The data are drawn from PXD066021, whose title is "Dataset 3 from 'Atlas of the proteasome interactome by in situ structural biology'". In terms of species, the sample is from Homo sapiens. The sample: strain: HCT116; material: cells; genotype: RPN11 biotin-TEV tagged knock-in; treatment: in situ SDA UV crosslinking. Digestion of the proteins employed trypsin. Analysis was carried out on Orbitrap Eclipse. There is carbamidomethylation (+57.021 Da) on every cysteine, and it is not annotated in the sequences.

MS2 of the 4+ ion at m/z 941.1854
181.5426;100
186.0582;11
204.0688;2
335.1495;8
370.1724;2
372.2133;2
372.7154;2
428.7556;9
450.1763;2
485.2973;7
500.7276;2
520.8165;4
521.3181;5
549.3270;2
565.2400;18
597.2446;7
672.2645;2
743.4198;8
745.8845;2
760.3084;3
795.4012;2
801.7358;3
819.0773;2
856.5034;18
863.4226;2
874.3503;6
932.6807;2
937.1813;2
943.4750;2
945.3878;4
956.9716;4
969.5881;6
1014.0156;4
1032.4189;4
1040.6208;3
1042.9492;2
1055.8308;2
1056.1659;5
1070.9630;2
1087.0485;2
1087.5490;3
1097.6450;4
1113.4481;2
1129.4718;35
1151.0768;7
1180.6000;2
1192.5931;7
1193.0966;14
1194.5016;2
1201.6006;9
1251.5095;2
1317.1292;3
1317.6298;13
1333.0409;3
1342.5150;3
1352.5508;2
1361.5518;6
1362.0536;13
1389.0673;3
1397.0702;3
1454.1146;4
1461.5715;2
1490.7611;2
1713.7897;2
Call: RPYGVGLLIAGYDDMGPHIFQTCPSANYFDCRA [0.90]
Molecular formula: C167H245N45O49S3
Monoisotopic mass: 3760.7225 Da
Mass error: -2.7 ppm
Share of listed intensity explained: 36%
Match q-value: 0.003
Source protein: Proteasome subunit alpha type-1 (PSMA1, P25786)
Protein positions: 126-158
Protein's organism: Homo sapiens
Measured neutral mass: 3760.712 Da
Specificity: one end was not made by the enzyme
Marked peaks: y7+ (945.3878), y18++ (1070.9630), y21++ (1251.5095), y22++ (1333.0409), y23++ (1361.5518), y24++ (1397.0702), b7+ (743.4198), b7++ (372.2133), b8+ (856.5034), b8++ (428.7556), b9+ (969.5881), b9++ (485.2973), b10+ (1040.6208), b10++ (520.8165), b11+ (1097.6450), b11++ (549.3270), b14+ (1490.7611), b14++ (745.8845), b18++ (956.9716), b20++ (1087.0485), b21++ (1151.0768), b22++ (1201.6006), y11-NH3++ (672.2645), y23-H2O++ (1352.5508), b22-H2O++ (1192.5931), b22-NH3++ (1193.0966), int PSAN (370.1724), b20++ isotope (1087.5490), y23++ isotope (1362.0536)